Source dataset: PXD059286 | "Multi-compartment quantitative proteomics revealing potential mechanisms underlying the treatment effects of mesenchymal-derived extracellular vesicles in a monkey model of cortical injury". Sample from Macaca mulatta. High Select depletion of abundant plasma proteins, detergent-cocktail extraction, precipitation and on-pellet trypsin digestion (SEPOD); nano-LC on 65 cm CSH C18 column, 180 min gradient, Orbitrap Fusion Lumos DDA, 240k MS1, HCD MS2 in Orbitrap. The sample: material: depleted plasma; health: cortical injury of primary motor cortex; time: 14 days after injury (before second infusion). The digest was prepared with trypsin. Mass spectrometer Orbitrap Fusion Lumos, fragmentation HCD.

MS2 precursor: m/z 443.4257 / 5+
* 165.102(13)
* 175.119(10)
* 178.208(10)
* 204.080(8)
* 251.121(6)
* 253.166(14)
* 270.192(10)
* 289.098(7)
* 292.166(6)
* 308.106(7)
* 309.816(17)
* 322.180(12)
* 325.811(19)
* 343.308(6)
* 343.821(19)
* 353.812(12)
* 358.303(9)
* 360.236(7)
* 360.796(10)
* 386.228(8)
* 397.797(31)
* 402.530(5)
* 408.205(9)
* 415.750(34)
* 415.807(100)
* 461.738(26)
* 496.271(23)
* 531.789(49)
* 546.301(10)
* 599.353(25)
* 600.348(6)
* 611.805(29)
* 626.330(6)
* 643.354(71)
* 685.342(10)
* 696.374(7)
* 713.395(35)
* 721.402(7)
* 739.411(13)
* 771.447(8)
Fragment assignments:
- 175.119: y1
- 360.236: y3
- 546.301: y5
- 643.354: y6
- 322.180: y6++
- 771.447: y7
- 386.228: y7++
- 496.271: y9++
- 531.789: y10++
- 611.805: y11++
- 408.205: y11+++
- 685.342: y12++
- 270.192: b2
- 599.353: b5
- 713.395: b6
- 626.330: y6-NH3
- 253.166: b2-NH3
- 696.374: b6-NH3
- 289.098: C(cam)AG internal
- 292.166: YK internal
- 308.106: FC(cam) internal
Call: IRITDNMFC(cam)AGYKPGEGKR
Assignment confidence: firm
Modifications: carbamidomethylation on C9
Formula: C95H153N29O28S2
Matched intensity: 51%
Cleavages seen: 12 of 18
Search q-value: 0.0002
Order not shown by the fragments: I1-R2, I3-D5, G11-Y12, G15-E16, G17-K18